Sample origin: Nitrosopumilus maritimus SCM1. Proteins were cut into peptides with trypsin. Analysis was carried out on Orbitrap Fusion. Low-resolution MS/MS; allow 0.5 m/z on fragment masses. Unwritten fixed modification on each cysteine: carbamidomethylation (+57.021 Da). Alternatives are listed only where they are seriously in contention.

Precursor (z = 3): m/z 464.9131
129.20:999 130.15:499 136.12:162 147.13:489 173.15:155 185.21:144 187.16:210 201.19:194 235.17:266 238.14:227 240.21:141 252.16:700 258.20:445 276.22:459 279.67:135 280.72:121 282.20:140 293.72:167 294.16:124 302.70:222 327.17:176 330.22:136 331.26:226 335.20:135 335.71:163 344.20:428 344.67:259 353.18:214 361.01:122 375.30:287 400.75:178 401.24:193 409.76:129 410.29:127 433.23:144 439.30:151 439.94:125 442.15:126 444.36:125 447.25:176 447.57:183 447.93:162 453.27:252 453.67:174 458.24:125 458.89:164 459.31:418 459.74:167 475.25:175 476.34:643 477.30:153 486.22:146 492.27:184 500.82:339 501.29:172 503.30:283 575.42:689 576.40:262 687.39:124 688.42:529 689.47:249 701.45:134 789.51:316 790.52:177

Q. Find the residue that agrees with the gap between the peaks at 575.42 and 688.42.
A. Between the peaks lies a gap of 113.00, matching leucine or isoleucine (L/I), for which the residue mass is 113.08.

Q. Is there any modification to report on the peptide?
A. No modifications to list.

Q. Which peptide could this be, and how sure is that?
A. NHNHTTIVTVEK, 99%

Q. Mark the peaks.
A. 147.13 = y1 +K, 276.22 = y2 +E, 375.30 = y3 +V, 476.34 = y4 +T, 575.42 = y5 +V, 688.42 = y6 +I, 789.51 = y7 +T, 252.16 = b2 +NH, 503.30 = b4 +NH, 302.70 = b5++ +T, 353.18 = b6++ +T, 409.76 = b7++ +I, 129.20 = y1-H2O, 235.17 = b2-NH3, 486.22 = b4-NH3, 687.39 = b6-H2O, 500.82 = b9-H2O++, 475.25 = a4, 477.30 = y4 M+1, 576.40 = y5 M+1, 689.47 = y6 M+1, 790.52 = y7 M+1

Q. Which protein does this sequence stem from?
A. Oxidoreductase FAD/NAD(P)-binding domain protein (Nmar_1389, A9A3M3), residues 4 to 15.